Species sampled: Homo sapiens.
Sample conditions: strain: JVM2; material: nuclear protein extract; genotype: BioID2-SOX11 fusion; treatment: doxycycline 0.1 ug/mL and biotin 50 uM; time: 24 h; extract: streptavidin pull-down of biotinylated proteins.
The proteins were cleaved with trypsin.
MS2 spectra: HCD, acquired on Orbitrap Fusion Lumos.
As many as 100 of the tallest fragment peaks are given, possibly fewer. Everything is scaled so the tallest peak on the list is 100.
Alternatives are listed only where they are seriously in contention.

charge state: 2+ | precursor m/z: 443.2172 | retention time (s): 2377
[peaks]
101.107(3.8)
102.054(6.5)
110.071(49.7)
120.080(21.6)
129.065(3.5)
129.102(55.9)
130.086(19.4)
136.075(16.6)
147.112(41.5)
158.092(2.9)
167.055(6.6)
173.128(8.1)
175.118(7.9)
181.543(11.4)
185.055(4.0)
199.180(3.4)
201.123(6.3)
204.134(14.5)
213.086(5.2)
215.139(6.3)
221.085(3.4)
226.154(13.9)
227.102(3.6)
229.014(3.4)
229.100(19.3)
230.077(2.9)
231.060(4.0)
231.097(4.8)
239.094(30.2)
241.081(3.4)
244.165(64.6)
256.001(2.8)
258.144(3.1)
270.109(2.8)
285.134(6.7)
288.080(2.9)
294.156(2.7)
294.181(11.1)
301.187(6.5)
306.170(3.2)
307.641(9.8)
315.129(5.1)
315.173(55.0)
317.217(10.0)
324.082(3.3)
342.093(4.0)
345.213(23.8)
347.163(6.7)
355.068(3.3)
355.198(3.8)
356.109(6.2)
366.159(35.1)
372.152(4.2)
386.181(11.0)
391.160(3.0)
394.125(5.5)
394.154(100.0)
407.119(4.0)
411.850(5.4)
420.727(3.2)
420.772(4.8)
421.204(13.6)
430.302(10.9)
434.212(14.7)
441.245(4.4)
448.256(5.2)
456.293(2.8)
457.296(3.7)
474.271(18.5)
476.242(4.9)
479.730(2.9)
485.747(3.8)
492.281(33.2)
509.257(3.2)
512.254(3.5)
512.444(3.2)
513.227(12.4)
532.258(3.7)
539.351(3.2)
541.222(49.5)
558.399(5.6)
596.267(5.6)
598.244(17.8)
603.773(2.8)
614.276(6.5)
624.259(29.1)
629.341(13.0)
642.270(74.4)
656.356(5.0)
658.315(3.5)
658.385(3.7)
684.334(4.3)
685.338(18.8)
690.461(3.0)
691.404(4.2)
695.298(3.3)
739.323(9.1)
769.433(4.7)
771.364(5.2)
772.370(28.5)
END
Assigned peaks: 101.107 immonium K | 110.071 immonium H | 120.080 immonium F | 129.102 y1-H2O | 130.086 y1-NH3 | 147.112 y1 | 226.154 y2-H2O | 229.100 a2 | 244.165 y2 | 285.134 internal HF | 306.170 y5-H2O++ | 315.173 y5++ | 345.213 y3 | 366.159 a3 | 386.181 internal HFT | 394.154 b3 | 434.212 prec-H2O++ | 474.271 y4-H2O | 492.281 y4 | 513.227 a4 | 541.222 b4 | 614.276 a5 | 624.259 b5-H2O | 629.341 y5 | 642.270 b5 | 739.323 b6
Interpretation: C[+39.9949]LHFTPK - likely, 75%
Measured neutral mass: 884.420 Da